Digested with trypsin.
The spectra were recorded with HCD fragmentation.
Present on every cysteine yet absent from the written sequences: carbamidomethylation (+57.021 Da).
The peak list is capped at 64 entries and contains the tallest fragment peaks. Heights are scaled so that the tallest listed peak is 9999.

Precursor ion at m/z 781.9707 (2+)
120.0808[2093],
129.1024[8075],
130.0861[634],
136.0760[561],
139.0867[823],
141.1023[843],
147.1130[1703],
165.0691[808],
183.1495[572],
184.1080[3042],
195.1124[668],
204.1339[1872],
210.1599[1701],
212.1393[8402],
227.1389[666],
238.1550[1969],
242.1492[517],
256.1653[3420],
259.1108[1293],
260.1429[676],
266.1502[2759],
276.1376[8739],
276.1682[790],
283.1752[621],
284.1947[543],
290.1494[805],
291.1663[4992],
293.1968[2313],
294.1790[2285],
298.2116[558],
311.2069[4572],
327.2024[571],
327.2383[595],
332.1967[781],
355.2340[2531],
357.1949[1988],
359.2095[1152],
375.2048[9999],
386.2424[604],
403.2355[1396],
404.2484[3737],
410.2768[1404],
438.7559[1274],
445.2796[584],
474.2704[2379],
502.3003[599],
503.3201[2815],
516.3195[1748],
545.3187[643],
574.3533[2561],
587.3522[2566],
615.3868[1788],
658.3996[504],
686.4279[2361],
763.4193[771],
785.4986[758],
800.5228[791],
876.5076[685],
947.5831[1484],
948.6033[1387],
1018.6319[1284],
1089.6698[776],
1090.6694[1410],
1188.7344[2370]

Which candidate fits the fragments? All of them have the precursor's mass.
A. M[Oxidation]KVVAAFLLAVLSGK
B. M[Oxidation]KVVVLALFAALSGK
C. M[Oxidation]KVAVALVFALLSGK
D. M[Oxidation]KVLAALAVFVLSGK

Final answer: A, M[Oxidation]KVVAAFLLAVLSGK.

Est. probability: 99%
Interpreted peaks: immonium F (120.0808) | y1-H2O (129.1024) | y1-NH3 (130.0861) | y1 (147.1130) | y2 (204.1339) | b2-CH4SO (212.1393) | VAA internal (242.1492) | b2-NH3 (259.1108) | b2 (276.1376) | LAV internal (284.1947) | AAF internal (290.1494) | y3 (291.1663) | LLA internal (298.2116) | b3-CH4SO (311.2069) | KVV internal (327.2383) | AFL internal (332.1967) | b3-H2O (357.1949) | b3 (375.2048) | y4-H2O (386.2424) | AAFL internal (403.2355) | y4 (404.2484) | b4-CH4SO (410.2768) | b8^2 (438.7559) | AFLL internal (445.2796) | b4 (474.2704) | y5 (503.3201) | b5 (545.3187) | y6 (574.3533) | b7 (763.4193) | y8 (800.5228) | b8 (876.5076) | y9 (947.5831) | y10 (1018.6319) | y11 (1089.6698) | y12 (1188.7344)